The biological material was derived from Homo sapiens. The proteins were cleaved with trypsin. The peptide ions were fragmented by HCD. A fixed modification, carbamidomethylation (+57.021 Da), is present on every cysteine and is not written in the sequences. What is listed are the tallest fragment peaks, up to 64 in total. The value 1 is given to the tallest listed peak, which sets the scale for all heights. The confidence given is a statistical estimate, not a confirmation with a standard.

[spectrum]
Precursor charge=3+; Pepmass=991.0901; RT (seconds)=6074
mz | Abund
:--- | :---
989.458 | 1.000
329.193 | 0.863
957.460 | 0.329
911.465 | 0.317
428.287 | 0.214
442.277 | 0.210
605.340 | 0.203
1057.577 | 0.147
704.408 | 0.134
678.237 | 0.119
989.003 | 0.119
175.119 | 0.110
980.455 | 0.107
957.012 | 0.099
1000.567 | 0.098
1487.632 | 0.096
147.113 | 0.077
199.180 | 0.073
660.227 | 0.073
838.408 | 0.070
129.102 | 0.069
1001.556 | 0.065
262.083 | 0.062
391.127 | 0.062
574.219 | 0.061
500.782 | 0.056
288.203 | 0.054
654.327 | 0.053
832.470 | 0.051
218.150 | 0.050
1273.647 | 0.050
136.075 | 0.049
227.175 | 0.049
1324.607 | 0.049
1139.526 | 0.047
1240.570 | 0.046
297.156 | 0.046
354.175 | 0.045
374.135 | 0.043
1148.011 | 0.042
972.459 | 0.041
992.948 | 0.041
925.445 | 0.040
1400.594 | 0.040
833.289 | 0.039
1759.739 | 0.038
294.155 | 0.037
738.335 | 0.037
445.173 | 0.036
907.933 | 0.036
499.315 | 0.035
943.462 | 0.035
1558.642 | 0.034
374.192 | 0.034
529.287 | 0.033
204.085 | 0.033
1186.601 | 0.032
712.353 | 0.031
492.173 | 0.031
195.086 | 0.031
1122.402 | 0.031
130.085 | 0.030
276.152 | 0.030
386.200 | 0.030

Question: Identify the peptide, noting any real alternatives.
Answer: TCETGEPM(+15.99)EAESGDTSSEGPAQVYLPGR
Confidence in the match: very high

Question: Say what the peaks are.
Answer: 136.075: Y immonium, 175.119: y1, 262.083: b2, 297.156: internal PAQ, 329.193: y3, 354.175: internal GPAQ, 374.135: internal EPM(+15.99), 391.127: b3, 442.277: y4, 445.173: internal PM(+15.99)EA, 492.173: b4, 500.782: y9 2+, 529.287: y10 2+, 574.219: internal PM(+15.99)EAE, 605.340: y5, 660.227: b6-H2O, 678.237: b6, 704.408: y6, 832.470: y7, 925.445: y18 2+, 1000.567: y9, 1057.577: y10, 1122.402: b10, 1186.601: y11, 1273.647: y12

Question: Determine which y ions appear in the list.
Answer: y1, y3, y4, y5, y6, y7, y9, y10, y11, y12 and y18.

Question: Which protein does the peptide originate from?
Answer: Glutamate-rich WD repeat-containing protein 1 (GRWD1, Q9BQ67), residues 10 to 37.

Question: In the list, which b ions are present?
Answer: b2, b3, b4, b6 and b10.